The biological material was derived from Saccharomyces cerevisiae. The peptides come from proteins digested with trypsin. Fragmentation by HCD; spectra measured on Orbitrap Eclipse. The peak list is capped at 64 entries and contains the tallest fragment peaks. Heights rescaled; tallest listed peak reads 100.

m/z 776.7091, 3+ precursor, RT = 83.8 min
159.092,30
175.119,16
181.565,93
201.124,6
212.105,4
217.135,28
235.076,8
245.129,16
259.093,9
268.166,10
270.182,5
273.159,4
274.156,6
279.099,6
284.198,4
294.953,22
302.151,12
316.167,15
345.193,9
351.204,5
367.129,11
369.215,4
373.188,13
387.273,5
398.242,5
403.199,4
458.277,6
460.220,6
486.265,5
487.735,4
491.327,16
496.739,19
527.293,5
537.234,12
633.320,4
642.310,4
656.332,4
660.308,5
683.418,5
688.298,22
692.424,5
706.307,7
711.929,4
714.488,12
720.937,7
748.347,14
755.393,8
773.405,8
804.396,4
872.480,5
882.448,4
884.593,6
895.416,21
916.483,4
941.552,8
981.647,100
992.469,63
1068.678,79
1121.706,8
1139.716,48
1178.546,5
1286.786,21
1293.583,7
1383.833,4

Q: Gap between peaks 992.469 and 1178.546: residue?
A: The residue mass of tryptophan (W) is 186.079, which matches the gap of 186.077.

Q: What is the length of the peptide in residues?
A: Number of residues: 19.

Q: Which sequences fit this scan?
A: VTDK(ac)SSLVYDWPFDESIER (confidence 98%)

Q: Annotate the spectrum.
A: imm W (159.092) | y1 (175.119) | b2 (201.124) | y4-18 (486.265) | y8-18^2+ (487.735) | y8^2+ (496.739) | y5 (633.320) | b6-18 (642.310) | y6 (748.347) | b7-18 (755.393) | b7 (773.405) | b8 (872.480) | y7 (895.416) | y8 (992.469) | y9 (1178.546) | y10 (1293.583)

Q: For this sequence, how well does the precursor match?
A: Taking 776.7059 as the calculated m/z, the error equals +4.2 ppm.

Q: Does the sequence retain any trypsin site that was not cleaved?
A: No missed cleavages.

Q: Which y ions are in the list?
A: y1, y5, y6, y7, y8, y9 and y10.

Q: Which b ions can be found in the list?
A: b2, b7 and b8.